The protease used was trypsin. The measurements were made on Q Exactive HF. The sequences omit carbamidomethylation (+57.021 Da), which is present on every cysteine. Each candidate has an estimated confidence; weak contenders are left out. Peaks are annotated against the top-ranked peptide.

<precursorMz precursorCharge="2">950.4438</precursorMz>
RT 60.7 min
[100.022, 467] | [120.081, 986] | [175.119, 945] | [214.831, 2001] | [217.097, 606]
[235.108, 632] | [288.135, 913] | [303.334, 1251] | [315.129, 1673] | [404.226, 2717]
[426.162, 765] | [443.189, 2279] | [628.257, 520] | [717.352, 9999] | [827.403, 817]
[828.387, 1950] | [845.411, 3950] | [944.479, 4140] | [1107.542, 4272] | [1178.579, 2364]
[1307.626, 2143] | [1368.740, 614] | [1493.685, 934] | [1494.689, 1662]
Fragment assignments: 175.119 y1 +R, 404.226 y3 +TQ, 717.352 y6 +PTD, 845.411 y7 +Q, 944.479 y8 +V, 1107.542 y9 +Y, 1178.579 y10 +A, 1307.626 y11 +E, 1493.685 y13 +GE, 235.108 b2 +FS, 827.403 y7-H2O, 828.387 y7-NH3, 217.097 b2-H2O, 288.135 b3-H2O, 120.081 imm(F), 1494.689 y13 M+1
Ranking:
1) FSATGEEAYVQPTDTQR: 99%
PTMs: none
Chemical formula: C81H122N22O31
Calculated monoisotopic mass: 1898.8646 Da
Mass error: +4.4 ppm
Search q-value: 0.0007
Order not fixed by the main ion series: F1-S2, A3-T4, G5-E6, P12-D14, T15-Q16